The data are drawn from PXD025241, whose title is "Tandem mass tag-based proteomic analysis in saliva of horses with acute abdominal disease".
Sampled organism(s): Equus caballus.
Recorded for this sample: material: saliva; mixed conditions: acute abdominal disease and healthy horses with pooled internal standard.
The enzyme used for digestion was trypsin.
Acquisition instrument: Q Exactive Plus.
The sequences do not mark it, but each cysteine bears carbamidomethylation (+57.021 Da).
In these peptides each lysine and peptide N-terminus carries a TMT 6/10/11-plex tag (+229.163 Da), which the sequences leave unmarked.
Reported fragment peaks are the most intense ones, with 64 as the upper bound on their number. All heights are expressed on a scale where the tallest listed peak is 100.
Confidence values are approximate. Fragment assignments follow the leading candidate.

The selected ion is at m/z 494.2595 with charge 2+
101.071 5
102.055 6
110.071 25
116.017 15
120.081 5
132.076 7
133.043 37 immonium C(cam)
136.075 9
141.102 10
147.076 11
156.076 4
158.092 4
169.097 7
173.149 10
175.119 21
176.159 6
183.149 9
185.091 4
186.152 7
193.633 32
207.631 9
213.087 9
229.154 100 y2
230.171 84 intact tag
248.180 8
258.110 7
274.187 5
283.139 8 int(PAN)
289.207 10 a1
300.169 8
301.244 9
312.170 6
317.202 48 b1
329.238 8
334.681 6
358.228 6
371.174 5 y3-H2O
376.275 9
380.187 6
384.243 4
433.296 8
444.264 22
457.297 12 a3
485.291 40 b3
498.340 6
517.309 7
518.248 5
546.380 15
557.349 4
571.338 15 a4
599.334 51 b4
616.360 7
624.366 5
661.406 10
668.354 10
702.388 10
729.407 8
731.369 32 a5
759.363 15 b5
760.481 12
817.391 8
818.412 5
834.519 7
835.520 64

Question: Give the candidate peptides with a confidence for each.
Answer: SPANCPL (90%)

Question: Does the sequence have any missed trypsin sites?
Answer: It has none.